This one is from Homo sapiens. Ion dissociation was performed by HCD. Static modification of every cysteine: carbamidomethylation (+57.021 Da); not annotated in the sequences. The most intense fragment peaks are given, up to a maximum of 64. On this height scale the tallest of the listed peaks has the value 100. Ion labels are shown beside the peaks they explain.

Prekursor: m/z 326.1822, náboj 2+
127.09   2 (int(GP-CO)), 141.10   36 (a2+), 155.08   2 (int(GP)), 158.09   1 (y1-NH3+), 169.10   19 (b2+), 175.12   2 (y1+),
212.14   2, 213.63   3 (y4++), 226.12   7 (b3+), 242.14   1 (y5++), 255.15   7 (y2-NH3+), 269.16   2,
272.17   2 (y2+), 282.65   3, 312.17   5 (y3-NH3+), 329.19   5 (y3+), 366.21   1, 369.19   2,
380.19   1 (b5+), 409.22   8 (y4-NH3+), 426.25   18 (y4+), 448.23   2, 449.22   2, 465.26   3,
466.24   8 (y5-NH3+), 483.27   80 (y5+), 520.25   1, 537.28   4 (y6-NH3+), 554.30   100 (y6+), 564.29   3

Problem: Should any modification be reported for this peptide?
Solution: No, there is none to report.

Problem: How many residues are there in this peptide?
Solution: Peptide length = 7 residues.

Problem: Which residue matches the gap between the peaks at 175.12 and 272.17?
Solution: Gap: 97.05 | Match: proline (P) | Residue mass: 97.05

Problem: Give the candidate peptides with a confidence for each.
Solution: PAGPGPR (firm)

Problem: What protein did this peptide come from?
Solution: CUGBP Elav-like family member 6 (CELF6, Q96J87), residues 11 to 17 (other genes whose proteins hold it: 1).

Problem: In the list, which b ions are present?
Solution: b2, b3 and b5.